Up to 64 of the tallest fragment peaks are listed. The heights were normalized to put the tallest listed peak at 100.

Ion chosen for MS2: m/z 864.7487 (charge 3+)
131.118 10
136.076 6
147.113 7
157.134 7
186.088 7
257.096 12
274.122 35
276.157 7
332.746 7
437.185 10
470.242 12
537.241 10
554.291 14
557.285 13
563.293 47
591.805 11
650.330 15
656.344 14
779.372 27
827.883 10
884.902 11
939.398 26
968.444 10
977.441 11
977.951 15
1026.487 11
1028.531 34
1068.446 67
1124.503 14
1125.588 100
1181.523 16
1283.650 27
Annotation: {"y1": 147.113, "b2": 186.088, "y3": 470.242, "b5": 537.241, "y9-H2O^2+": 554.291, "y4": 557.285, "y9^2+": 563.293, "b6": 650.330, "y5": 656.344, "b7": 779.372, "b8": 939.398, "y8": 1028.531, "b9": 1068.446, "y9": 1125.588, "b10": 1181.523, "y11": 1283.650}
Assignment: [Carbamidomethyl]-GADVHLEC[Carbamidomethyl]ELQGTPPFQVSWHK, more likely than not, 70%; alternatively another sequence or form, less likely, 30%
Precursor neutral mass: 2591.224 Da

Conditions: Sample: Mus musculus. The sample: material: soleus muscle fiber sarcoplasm, laser-microdissected; extract: tryptic digest. The digesting enzyme was trypsin. Mass spectrometer used: Q Exactive.